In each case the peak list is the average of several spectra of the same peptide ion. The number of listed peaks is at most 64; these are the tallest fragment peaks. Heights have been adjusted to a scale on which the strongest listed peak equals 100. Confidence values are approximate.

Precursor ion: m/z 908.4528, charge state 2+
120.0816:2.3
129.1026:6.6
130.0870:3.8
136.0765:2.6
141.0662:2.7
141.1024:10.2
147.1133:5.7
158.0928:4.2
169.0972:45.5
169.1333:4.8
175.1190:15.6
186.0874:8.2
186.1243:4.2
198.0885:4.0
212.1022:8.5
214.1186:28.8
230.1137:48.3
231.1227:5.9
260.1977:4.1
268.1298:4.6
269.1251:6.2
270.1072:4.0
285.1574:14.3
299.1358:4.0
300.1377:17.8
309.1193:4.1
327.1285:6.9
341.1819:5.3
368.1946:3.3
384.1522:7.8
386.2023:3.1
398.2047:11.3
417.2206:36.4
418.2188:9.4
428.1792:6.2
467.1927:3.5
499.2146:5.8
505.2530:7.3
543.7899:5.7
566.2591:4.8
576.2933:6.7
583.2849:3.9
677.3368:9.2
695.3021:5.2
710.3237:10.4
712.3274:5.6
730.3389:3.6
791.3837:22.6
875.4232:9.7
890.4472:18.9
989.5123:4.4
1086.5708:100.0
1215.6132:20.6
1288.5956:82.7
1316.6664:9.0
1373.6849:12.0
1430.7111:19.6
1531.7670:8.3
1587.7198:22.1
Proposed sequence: VNATGGTEPVVNTASGWR
Posterior probability: 99%
Share of listed intensity explained: 54%
Cleavages seen: 15 of 17
Fragment matches: 175.1190 y1; 418.2188 y3; 505.2530 y4; 576.2933 y5; 677.3368 y6; 791.3837 y7; 890.4472 y8; 989.5123 y9; 1086.5708 y10; 543.7899 y10^2; 1215.6132 y11; 1316.6664 y12; 1373.6849 y13; 1430.7111 y14; 1531.7670 y15; 214.1186 b2; 285.1574 b3; 386.2023 b4; 730.3389 b8; 158.0928 y1-NH3; 268.1298 b3-NH3; 368.1946 b4-H2O; 583.2849 b7-H2O; 712.3274 b8-H2O; 186.1243 a2; 186.0874 int. NA; 212.1022 int. ATG-H2O; 230.1137 int. ATG

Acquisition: The biological material was derived from Escherichia coli. The fragmentation method was HCD.